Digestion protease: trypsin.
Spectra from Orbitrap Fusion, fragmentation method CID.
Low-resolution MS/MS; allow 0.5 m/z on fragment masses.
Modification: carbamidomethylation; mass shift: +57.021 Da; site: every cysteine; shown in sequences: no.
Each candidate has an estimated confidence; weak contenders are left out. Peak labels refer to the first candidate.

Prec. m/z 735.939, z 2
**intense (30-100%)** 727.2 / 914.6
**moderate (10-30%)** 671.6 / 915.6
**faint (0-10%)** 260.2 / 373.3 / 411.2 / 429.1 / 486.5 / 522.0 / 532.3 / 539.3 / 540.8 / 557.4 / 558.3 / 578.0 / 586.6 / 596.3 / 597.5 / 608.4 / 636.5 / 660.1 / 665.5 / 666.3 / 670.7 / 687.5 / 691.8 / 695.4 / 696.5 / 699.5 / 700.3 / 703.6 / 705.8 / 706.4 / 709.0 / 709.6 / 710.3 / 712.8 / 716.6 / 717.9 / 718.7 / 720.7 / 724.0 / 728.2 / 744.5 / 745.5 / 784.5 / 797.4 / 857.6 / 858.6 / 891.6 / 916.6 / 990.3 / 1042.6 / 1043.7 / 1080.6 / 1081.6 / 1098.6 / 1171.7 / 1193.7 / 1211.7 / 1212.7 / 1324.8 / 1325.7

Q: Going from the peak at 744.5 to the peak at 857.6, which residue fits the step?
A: The gap amounts to 113.1; the matching residue is leucine or isoleucine (L/I) at residue mass 113.1.

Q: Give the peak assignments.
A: 260.2 is y2; 373.3 is y3; 486.5 is y4; 687.5 is y6; 744.5 is y7; 857.6 is y8; 914.6 is y9; 1042.6 is y10; 1171.7 is y11; 671.6 is y13^2+; 429.1 is b4; 557.4 is b5; 784.5 is b8; 1098.6 is b11; 1211.7 is b12; 411.2 is b4-18; 539.3 is b5-18; 596.3 is b6-18; 710.3 is b7-17; 1080.6 is b11-18; 1193.7 is b12-18; 727.2 is precursor-18^2+; 745.5 is y7 isotope; 858.6 is y8 isotope; 915.6 is y9 isotope; 1043.7 is y10 isotope; 1212.7 is b12 isotope

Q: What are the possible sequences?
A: {"EGIEKGIGNSILIK": "99%"}

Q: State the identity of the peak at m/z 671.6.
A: m/z 671.6 is assigned as y13^2+, that is, the last 13 residues (GIEKGIGNSILIK), charge 2+.

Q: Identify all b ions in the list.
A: b4, b5, b8, b11 and b12.

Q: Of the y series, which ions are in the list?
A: y2, y3, y4, y6, y7, y8, y9, y10, y11 and y13.